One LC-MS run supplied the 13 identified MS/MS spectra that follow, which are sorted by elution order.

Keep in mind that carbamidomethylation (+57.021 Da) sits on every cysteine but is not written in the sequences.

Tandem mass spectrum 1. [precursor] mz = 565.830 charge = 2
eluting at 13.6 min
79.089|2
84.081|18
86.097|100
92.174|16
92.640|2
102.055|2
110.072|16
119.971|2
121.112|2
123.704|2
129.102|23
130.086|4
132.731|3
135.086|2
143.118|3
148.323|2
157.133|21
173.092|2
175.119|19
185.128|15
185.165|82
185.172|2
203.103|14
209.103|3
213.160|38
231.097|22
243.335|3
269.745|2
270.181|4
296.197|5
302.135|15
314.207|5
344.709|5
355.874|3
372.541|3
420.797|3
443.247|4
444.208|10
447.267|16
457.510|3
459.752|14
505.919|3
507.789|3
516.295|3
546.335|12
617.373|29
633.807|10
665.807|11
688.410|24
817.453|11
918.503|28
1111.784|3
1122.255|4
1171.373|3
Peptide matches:
* VLTEAAVSGKR	0.99
PTMs: none
Matched intensity: 71%
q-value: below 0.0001
Peak assignments: immonium K-NH3 84.081, immonium L/I 86.097, immonium E 102.055, y1 175.119, a2 185.165, int. TE-CO 203.103, b2 213.160, int. TE 231.097, b3-H2O 296.197, int. TEA 302.135, b3 314.207, y7++ 344.709, b4 443.247, y4 447.267, y9++ 459.752, y10++ 516.295, y5 546.335, y6 617.373, y7 688.410, y8 817.453, y9 918.503

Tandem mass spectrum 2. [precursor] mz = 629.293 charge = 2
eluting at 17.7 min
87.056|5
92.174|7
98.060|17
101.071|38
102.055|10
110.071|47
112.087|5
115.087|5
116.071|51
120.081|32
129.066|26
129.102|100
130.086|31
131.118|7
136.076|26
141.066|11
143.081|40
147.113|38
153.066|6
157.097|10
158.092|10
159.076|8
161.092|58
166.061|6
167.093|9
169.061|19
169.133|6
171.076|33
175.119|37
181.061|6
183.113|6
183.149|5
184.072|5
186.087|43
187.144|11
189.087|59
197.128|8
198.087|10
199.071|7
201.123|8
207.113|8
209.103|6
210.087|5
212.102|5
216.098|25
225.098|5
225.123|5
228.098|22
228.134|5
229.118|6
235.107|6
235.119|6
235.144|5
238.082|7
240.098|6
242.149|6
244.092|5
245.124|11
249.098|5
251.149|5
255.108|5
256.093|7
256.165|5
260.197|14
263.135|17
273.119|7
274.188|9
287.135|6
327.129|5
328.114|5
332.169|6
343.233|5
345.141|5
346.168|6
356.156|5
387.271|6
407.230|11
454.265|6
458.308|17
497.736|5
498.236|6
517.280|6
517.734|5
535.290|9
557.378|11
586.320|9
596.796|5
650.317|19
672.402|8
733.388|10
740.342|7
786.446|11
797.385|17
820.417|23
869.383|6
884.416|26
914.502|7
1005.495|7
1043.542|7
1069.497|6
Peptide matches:
* STGQSFDQM(+15.99)LK	0.99
PTMs: oxidation on M9
Matched intensity: 44%
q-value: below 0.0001
Peak assignments: immonium Q 101.071, immonium F 120.081, y1-H2O 129.102, y1-NH3 130.086, y1 147.113, a2 161.092, b2-H2O 171.076, b2 189.087, b3-H2O 228.098, int. GQS-H2O 255.108, y2 260.197, int. GQS 273.119, int. TGQ 287.135, y3-CH4SO 343.233, b4-H2O 356.156, y3 407.230, y8-H2O++ 497.736, y8-H2O++ iso1 498.236, y4-H2O 517.280, y4 535.290, y5-CH4SO 586.320, y5 650.317, y6-CH4SO 733.388, y6 797.385, y7-CH4SO 820.417, y7 884.416, y9-CH4SO 1005.495, y9 1069.497

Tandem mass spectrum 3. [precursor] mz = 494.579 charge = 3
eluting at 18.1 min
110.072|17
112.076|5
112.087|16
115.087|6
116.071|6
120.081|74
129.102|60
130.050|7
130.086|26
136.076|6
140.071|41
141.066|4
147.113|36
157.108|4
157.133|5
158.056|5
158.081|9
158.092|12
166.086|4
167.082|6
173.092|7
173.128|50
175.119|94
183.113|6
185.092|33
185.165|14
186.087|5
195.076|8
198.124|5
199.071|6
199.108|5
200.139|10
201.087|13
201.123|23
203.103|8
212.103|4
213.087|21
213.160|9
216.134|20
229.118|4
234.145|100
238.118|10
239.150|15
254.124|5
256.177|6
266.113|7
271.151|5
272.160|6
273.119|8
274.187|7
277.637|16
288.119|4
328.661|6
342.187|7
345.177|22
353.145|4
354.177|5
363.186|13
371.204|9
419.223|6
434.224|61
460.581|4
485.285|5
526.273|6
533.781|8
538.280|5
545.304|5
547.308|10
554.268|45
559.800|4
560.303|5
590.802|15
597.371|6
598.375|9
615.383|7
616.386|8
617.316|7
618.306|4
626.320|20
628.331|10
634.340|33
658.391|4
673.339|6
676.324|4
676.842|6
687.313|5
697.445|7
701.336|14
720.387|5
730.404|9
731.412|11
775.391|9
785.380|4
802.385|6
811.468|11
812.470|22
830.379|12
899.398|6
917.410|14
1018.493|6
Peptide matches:
* ETANRFESIAESK	0.99
PTMs: none
Matched intensity: 57%
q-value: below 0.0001
Peak assignments: immonium R-NH3 112.087, immonium F 120.081, y1-H2O 129.102, y1-NH3 130.086, y1 147.113, int. AN-CO 158.092, y3-H2O++ 173.092, int. SI-CO 173.128, int. SI-H2O 183.113, int. AN 186.087, int. AE 201.087, int. SI 201.123, a2 203.103, b2-H2O 213.087, y2-H2O 216.134, y2 234.145, int. NR 271.151, int. SIA 272.160, b5-H2O++ 277.637, int. AES 288.119, int. ANR 342.187, y3-H2O 345.177, y3 363.186, y4 434.224, y9++ 533.781, y5 547.308, b5-H2O 554.268, y10++ 590.802, y6-NH3 617.316, y11++ 626.320, y6 634.340, y12++ 676.842, b6-H2O 701.336, b7-H2O 830.379, b8-H2O 917.410

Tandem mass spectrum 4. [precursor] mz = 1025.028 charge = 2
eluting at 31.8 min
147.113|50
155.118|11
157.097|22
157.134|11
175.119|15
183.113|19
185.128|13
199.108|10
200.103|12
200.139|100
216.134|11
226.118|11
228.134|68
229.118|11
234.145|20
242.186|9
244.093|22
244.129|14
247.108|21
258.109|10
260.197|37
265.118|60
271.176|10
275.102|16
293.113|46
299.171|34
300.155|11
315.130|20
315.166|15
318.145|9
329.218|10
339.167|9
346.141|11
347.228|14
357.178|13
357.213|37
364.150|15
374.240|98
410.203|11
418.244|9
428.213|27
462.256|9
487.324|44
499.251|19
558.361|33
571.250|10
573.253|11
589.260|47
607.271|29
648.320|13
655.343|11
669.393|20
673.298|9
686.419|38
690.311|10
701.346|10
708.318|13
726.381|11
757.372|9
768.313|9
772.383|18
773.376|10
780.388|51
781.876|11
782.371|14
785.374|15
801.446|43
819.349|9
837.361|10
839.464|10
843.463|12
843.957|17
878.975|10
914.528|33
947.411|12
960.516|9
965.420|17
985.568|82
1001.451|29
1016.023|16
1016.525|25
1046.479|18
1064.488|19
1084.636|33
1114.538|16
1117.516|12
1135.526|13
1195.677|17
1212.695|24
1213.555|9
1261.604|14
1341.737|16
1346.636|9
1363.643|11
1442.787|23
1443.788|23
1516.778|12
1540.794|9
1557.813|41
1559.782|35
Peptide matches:
* EYAKDTEQVALDQAINIK	0.99
PTMs: none
Matched intensity: 75%
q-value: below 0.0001
Peak assignments: y1 147.113, int. AL-CO 157.134, int. AL 185.128, int. QA 200.103, int. AK 200.139, int. KD-CO 216.134, int. QV 228.134, int. LD 229.118, y2-H2O 242.186, int. DQ 244.093, int. KD 244.129, int. EQ 258.109, y2 260.197, a2 265.118, b2-H2O 275.102, b2 293.113, int. QVA 299.171, int. ALD 300.155, int. DQA 315.130, int. AKD 315.166, int. EQV-H2O 339.167, b3-H2O 346.141, int. EQV 357.178, y3-NH3 357.213, b3 364.150, y3 374.240, int. EQVA 428.213, y4 487.324, y5 558.361, b5-H2O 589.260, b5 607.271, y6-NH3 669.393, y6 686.419, b6-H2O 690.311, b6 708.318, b14++ 781.876, b14++ iso1 782.371, y7 801.446, b7-H2O 819.349, b7 837.361, y15++ 843.463, y15++ iso1 843.957, y16++ 878.975, y8 914.528, b8-H2O 947.411, y17++ 960.516, b8 965.420, y9 985.568, p-H2O++ 1016.023, p-H2O++ iso1 1016.525, b9-H2O 1046.479, b9 1064.488, y10 1084.636, b10-H2O 1117.516, b10 1135.526, y11-NH3 1195.677, y11 1212.695, y12 1341.737, b12 1363.643, y13 1442.787, y13 iso1 1443.788, y14-NH3 1540.794, y14 1557.813

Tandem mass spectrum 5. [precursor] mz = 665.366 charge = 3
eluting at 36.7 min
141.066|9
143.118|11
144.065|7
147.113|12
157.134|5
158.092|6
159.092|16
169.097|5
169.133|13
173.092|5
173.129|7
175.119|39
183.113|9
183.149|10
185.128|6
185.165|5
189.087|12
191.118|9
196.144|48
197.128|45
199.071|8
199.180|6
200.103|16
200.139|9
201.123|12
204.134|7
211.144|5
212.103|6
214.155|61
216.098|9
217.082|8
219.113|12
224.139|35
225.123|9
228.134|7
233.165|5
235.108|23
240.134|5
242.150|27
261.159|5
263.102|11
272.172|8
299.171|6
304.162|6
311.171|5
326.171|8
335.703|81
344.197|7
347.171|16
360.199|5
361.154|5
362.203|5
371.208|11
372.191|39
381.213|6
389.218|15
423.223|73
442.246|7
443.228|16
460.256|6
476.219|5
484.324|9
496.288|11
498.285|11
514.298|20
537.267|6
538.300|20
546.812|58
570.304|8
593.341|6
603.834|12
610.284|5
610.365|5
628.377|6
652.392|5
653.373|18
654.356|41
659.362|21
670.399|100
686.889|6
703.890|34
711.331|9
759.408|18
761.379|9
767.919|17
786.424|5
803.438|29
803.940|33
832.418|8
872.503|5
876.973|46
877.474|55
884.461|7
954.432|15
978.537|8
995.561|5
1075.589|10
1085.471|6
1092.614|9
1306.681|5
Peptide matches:
* QLFAQVTNPPIDPIRER	0.85
* QLFAQVTNPPIDPRIER	0.10
The order of two neighbouring residues is in doubt.
PTMs: none
Matched intensity: 73%
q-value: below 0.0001
Peak assignments (top candidate): y1-NH3 158.092, int. VT-CO 173.129, y1 175.119, int. VT-H2O 183.113, int. PI-CO 183.149, int. FA-CO 191.118, int. AQ 200.103, int. QV-CO 200.139, int. VT 201.123, int. PI 211.144, int. NP 212.103, a2 214.155, int. TN 216.098, int. FA 219.113, b2-H2O 224.139, b2-NH3 225.123, int. QV 228.134, int. LF-CO 233.165, b2 242.150, int. LF 261.159, int. AQV 299.171, y2 304.162, int. PID 326.171, y5++ 335.703, int. FAQ 347.171, b3-H2O 371.208, b3-NH3 372.191, b3 389.218, int. PPID 423.223, b4-H2O 442.246, b4-NH3 443.228, b4 460.256, int. PIRE 496.288, y8++ 498.285, y9-NH3++ 538.300, y9++ 546.812, b5-H2O 570.304, y10++ 603.834, y5-H2O 652.392, y5-NH3 653.373, y11++ 654.356, p-H2O+++ 659.362, y5 670.399, y12++ 703.890, y13-NH3++ 759.408, y13++ 767.919, y14++ 803.438, y14++ iso1 803.940, y15++ 876.973, y15++ iso1 877.474, b8-H2O 884.461, y8-NH3 978.537, y8 995.561, y9-NH3 1075.589, y9 1092.614, b12-H2O 1306.681

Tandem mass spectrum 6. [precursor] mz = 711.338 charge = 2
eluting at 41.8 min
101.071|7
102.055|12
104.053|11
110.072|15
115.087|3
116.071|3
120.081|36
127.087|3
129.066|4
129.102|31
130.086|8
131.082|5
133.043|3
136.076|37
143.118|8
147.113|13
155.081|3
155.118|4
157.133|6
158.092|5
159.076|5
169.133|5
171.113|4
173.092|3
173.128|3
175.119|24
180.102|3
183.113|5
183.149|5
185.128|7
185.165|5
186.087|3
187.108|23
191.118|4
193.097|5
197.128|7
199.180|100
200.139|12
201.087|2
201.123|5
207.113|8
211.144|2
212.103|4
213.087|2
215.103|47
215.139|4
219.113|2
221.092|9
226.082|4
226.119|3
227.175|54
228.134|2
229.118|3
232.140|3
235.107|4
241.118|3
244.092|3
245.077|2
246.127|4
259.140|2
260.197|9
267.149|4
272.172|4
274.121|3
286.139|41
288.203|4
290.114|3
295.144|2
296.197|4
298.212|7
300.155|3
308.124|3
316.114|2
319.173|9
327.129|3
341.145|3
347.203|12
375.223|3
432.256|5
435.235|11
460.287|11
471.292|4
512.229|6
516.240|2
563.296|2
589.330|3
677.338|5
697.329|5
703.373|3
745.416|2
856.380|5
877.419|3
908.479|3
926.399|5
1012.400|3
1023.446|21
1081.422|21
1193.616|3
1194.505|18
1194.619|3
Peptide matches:
* DVALPGGDFDYPR	0.99
PTMs: none
Matched intensity: 31%
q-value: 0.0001
Peak assignments: immonium F 120.081, immonium Y 136.076, y1-NH3 158.092, y1 175.119, a2 187.108, int. PGG 212.103, b2 215.103, y2 272.172, b3 286.139, int. PGGD 327.129, y3 435.235, y9++ 512.229, y5 697.329, y8 926.399, y9 1023.446

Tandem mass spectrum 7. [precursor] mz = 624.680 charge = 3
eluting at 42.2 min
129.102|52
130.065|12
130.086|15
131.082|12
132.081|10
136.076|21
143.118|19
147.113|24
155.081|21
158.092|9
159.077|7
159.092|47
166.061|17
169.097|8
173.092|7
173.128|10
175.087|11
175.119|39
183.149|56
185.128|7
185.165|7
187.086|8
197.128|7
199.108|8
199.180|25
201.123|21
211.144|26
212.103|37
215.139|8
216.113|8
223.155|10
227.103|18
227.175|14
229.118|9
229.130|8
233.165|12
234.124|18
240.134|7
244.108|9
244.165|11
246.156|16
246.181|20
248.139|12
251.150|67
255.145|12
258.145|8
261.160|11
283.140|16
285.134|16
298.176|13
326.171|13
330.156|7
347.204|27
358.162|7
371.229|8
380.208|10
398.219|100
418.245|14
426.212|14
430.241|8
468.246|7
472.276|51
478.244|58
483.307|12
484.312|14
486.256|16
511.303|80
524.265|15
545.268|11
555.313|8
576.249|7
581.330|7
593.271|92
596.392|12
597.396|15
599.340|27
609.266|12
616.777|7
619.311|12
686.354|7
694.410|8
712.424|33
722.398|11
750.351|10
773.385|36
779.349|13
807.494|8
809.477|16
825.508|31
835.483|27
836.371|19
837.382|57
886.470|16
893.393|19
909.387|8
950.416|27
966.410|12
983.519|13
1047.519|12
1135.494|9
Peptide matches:
* LLKELDIPLSMM(+15.99)PEVK	0.95
PTMs: oxidation on M12
Matched intensity: 26%
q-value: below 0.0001
Peak assignments: y1-H2O 129.102, y1-NH3 130.086, y1 147.113, a2 199.180, b2 227.175, y2 246.181, y4 472.276, b4 484.312, y9++ 524.265, y5-CH4SO 555.313, b5 597.396, y5 619.311, y12-NH3++ 686.354, b6-H2O 694.410, b6 712.424, y6 750.351, y7-CH4SO 773.385, b7-H2O 807.494, b7 825.508, y7 837.382, y8-CH4SO 886.470, y9-CH4SO 983.519, y9 1047.519

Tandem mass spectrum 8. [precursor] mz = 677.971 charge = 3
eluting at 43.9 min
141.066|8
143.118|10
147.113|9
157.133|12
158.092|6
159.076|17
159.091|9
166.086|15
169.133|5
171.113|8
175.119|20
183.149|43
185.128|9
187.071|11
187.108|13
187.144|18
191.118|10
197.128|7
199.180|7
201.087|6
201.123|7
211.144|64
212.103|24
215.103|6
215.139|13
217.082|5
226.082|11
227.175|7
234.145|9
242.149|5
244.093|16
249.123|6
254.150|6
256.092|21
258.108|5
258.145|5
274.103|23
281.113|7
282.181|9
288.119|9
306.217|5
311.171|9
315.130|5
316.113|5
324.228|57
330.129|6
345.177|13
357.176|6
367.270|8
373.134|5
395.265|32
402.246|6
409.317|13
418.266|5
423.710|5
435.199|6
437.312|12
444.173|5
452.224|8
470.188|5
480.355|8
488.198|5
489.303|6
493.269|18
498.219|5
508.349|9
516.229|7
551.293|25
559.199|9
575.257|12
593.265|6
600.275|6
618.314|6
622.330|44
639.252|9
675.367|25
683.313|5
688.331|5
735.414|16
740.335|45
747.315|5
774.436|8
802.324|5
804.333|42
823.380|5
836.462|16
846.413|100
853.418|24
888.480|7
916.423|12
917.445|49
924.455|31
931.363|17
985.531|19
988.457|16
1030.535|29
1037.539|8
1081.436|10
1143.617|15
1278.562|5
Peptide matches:
* ASDVDAENELALGM(+15.99)RYDF	0.90
PTMs: oxidation on M14
Matched intensity: 22%
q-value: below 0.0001
Peak assignments: b2-H2O 141.066, b2 159.076, y1 166.086, b3-H2O 256.092, b3 274.103, y2 281.113, y3 444.173, b5-H2O 470.188, b5 488.198, y4 600.275, y5-CH4SO 683.313, y6-CH4SO 740.335, y5 747.315, b8 802.324, y6 804.333, y7-CH4SO 853.418, y8-CH4SO 924.455, b9 931.363, y8 988.457, y9-CH4SO 1037.539
Probably mixed in: LPLLAPMSEVAGR (2+), giving y1 175.119, b2 211.144, b3 324.228, y4 402.246, b4 437.312, b5 508.349, y8 846.413, y9 917.445, y10 1030.535, y11 1143.617

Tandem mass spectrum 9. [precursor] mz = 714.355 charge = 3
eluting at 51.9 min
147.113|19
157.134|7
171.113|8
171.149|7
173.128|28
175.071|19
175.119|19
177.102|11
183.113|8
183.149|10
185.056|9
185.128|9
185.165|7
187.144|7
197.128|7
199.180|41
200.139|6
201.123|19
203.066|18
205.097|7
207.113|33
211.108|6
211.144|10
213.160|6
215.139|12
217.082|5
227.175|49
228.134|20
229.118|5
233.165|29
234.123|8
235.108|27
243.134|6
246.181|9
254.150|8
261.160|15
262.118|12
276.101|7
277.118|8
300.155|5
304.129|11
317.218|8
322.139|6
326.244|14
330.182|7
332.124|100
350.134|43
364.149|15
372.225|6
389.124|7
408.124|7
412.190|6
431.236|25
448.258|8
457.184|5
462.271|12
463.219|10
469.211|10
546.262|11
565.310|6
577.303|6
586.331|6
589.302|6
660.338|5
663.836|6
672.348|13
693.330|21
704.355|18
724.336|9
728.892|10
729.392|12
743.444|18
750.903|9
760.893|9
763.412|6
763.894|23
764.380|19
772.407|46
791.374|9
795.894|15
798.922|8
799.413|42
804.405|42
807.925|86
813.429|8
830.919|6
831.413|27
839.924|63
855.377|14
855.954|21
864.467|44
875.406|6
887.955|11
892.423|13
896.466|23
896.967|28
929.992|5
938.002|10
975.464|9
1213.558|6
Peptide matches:
* DSFLASLTEIEREM(+15.99)RLTN	0.90
PTMs: oxidation on M14
Matched intensity: 42%
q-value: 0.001
Peak assignments: a2 175.071, b2-H2O 185.056, b2 203.066, y2-NH3 217.082, a3 322.139, b3-H2O 332.124, b3 350.134, b4 463.219, y5-CH4SO 586.331, y9++ 589.302, y11-CH4SO++ 672.348, y11++ 704.355, y12-CH4SO++ 728.892, y12-CH4SO++ iso1 729.392, y12++ 760.893, y13-CH4SO++ 772.407, y13-NH3++ 795.894, y13++ 804.405, y14-CH4SO++ 807.925, y14-H2O++ 830.919, y14-NH3++ 831.413, y14++ 839.924, y15-CH4SO++ 864.467, y15-NH3++ 887.955, y15++ 896.466, y15++ iso1 896.967

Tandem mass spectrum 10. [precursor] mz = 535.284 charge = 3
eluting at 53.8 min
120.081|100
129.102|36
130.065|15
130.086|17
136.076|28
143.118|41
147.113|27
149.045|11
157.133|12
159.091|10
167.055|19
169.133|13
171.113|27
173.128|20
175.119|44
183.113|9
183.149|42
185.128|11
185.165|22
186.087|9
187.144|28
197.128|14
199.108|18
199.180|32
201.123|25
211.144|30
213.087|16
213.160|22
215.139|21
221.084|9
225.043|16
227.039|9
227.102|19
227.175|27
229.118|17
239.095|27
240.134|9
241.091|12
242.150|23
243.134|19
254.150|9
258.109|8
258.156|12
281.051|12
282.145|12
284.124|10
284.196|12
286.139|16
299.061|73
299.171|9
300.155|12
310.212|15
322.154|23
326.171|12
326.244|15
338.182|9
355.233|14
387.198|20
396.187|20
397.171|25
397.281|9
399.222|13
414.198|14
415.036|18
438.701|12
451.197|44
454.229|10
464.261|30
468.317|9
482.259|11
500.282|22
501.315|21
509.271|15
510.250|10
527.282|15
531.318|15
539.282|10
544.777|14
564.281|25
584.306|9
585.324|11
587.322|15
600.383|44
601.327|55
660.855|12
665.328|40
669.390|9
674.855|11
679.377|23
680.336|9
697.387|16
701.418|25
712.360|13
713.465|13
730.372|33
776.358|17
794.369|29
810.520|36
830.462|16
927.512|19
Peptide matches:
* QGLDLLGIETLERM(+15.99)	0.99
PTMs: oxidation on M14
Matched intensity: 26%
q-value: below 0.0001
Peak assignments: b2 186.087, y2-CH4SO 258.156, b3-NH3 282.145, b3 299.171, y2 322.154, y3-CH4SO 387.198, b4-H2O 396.187, b4-NH3 397.171, b4 414.198, y3 451.197, y7++ 454.229, y4-CH4SO 500.282, b5-H2O 509.271, b5-NH3 510.250, b5 527.282, y9++ 539.282, y4 564.281, y5-CH4SO 601.327, y5 665.328, a7 669.390, b7-H2O 679.377, b7 697.387, y6-CH4SO 730.372, y6-H2O 776.358, y6 794.369

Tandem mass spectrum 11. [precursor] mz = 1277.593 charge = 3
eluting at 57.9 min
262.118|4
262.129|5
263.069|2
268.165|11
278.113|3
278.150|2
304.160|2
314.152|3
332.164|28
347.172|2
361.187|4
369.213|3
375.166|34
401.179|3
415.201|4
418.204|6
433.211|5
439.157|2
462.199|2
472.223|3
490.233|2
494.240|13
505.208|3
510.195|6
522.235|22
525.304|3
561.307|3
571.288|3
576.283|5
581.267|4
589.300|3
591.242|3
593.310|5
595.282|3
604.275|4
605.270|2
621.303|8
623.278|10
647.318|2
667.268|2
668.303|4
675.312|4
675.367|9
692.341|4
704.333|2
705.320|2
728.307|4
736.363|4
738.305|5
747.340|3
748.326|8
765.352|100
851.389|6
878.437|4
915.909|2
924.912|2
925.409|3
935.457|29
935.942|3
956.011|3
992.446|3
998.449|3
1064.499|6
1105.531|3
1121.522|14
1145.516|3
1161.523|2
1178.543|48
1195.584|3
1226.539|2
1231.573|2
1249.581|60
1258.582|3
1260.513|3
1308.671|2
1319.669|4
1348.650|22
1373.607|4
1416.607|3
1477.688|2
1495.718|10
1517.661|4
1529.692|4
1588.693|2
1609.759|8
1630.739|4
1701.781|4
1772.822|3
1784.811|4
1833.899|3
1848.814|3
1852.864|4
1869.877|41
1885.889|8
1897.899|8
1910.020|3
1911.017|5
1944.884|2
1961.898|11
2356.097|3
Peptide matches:
* M(+15.99)LATGVDM(+15.99)FLDIHGDEAIPYNFVAGGEGIPSYNER	0.99
PTMs: oxidation on M1 and oxidation on M8
Matched intensity: 76%
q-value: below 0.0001
Peak assignments: int. NF 262.118, int. DM(+15.99) 263.069, b3-CH4SO 268.165, int. YN 278.113, y2 304.160, b3-H2O 314.152, b3 332.164, int. NFV 361.187, b4-CH4SO 369.213, int. PYN 375.166, y3-NH3 401.179, b4-H2O 415.201, y3 418.204, b4 433.211, int. HGDE 439.157, int. PSYN 462.199, b5-H2O 472.223, b5 490.233, int. PYNF 522.235, b6-CH4SO 525.304, a6 561.307, b6-H2O 571.288, y4 581.267, b6 589.300, int. PSYNE 591.242, int. PYNFV 621.303, y5 668.303, int. PYNFVA 692.341, b7 704.333, y6-H2O 747.340, y6-NH3 748.326, y6 765.352, y7 878.437, b17-H2O++ 915.909, b17++ 924.912, b17++ iso1 925.409, y8 935.457, y9 1064.499, y10 1121.522, y11-NH3 1161.523, y11 1178.543, b11 1226.539, y12-H2O 1231.573, y12 1249.581, y13 1348.650, y14 1495.718, y15 1609.759, y16 1772.822, b17-CH4SO 1784.811, b17 1848.814, y17-NH3 1852.864, y17 1869.877, b18-CH4SO 1897.899, b18 1961.898

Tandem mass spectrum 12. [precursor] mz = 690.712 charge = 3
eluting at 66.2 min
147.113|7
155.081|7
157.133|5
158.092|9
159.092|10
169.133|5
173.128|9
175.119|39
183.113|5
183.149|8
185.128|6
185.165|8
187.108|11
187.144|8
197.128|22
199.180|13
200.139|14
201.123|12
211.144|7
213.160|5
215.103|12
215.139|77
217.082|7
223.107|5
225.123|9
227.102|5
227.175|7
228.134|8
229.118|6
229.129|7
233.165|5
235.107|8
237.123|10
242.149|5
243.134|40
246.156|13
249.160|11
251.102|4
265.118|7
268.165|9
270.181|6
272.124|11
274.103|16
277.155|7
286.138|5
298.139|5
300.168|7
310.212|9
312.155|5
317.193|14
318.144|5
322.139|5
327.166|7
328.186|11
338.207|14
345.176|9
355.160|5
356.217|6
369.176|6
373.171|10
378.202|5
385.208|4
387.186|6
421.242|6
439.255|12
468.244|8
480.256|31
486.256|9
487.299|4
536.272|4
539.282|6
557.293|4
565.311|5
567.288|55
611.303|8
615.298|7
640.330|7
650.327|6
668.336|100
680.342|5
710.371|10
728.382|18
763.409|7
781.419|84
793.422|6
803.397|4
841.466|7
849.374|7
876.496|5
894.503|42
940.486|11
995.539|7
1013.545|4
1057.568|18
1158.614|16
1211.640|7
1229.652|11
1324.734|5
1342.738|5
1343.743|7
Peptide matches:
* EIITDGVLATYLLTSYAAR	0.99
PTMs: none
Matched intensity: 72%
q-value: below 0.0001
Peak assignments: int. LA-CO 157.133, y1-NH3 158.092, y1 175.119, int. LA 185.128, int. VL-CO 185.165, int. II-CO 199.180, int. VL 213.160, a2 215.139, int. TD 217.082, int. SY-CO 223.107, b2-H2O 225.123, int. II 227.175, y2-NH3 229.129, int. YA 235.107, int. TY-CO 237.123, b2 243.134, y2 246.156, int. YL-CO 249.160, int. SY 251.102, int. TY 265.118, int. GVL 270.181, int. DGV 272.124, int. TDG 274.103, int. YL 277.155, y3-NH3 300.168, y3 317.193, int. SYA 322.139, b3-H2O 338.207, b3 356.217, int. TDGV 373.171, int. TYL 378.202, int. DGVL 385.208, int. ITDG 387.186, b4-H2O 439.255, y4 480.256, y5 567.288, b6-H2O 611.303, y6-H2O 650.327, y6 668.336, b7-H2O 710.371, b7 728.382, y7-H2O 763.409, y7 781.419, b8 841.466, y8-H2O 876.496, y8 894.503, b10-H2O 995.539, b10 1013.545, y9 1057.568, y10 1158.614, y11-H2O 1211.640, y11 1229.652, y12-H2O 1324.734, y12 1342.738, y12 iso1 1343.743

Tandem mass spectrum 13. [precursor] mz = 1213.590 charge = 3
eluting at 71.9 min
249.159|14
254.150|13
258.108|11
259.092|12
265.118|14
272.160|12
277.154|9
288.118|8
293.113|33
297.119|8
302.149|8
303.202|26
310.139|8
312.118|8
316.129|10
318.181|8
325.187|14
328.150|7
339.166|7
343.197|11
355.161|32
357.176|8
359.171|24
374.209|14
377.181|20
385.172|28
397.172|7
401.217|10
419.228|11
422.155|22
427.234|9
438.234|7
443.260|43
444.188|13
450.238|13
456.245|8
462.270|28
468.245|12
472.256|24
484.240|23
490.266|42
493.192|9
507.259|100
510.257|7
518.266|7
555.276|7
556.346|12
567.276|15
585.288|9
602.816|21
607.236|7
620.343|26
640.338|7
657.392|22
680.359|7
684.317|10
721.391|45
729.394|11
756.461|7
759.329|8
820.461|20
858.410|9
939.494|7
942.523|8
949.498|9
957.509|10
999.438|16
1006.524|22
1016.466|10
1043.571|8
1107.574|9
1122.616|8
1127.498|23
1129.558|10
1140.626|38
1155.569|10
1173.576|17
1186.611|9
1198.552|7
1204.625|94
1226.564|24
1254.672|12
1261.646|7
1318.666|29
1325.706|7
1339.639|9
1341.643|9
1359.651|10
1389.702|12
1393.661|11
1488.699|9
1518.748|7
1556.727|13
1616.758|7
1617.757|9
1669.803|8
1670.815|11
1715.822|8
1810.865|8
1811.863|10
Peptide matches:
* FGITAPAADLSEWEQVIYEEANPTGEVTIGM(+15.99)VGK	0.99
PTMs: oxidation on M31
Matched intensity: 76%
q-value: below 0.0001
Peak assignments: int. IY-CO 249.159, int. GIT-H2O 254.150, int. EQ 258.108, int. EE 259.092, int. YE-CO 265.118, int. GIT 272.160, int. IY 277.154, int. TGE 288.118, int. YE 293.113, y3 303.202, int. EW 316.129, b3 318.181, int. EQV-H2O 339.166, int. GITA 343.197, int. PAAD 355.161, int. EQV 357.176, int. PTGE 385.172, b4-H2O 401.217, b4 419.228, int. YEE 422.155, y5-CH4SO 443.260, int. WEQ 444.188, y4 450.238, a5 462.270, int. PAADL 468.245, b5-H2O 472.256, int. PTGEV 484.240, b5 490.266, int. YEEA 493.192, y5 507.259, int. PAADLS 555.276, y6-CH4SO 556.346, int. PTGEVT 585.288, y12++ 602.816, y6 620.343, b7-H2O 640.338, y7-CH4SO 657.392, y7 721.391, b8 729.394, y8-CH4SO 756.461, y8 820.461, b10-H2O 939.494, y10-CH4SO 942.523, y9 949.498, b10 957.509, y10 1006.524, y11-CH4SO 1043.571, y11 1107.574, y12-CH4SO 1140.626, b12-H2O 1155.569, b12 1173.576, y12-H2O 1186.611, y12 1204.625, y13-CH4SO 1254.672, y13 1318.666, y14-CH4SO 1325.706, y24++ 1341.643, b13 1359.651, y14 1389.702, b14 1488.699, y15 1518.748, b15 1616.758, b15 iso1 1617.757, b16 1715.822, y17 1810.865, y17 iso1 1811.863

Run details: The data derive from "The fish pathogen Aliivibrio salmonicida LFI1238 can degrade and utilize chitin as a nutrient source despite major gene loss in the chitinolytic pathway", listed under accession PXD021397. Sample source (organism): Aliivibrio salmonicida LFI1238. Recorded for this sample: strain: LFI1238; medium: minimal medium with 1% beta-chitin as sole carbon source; time: mid-exponential phase. The digest was prepared with trypsin. Instrument and fragmentation method: Q Exactive, HCD.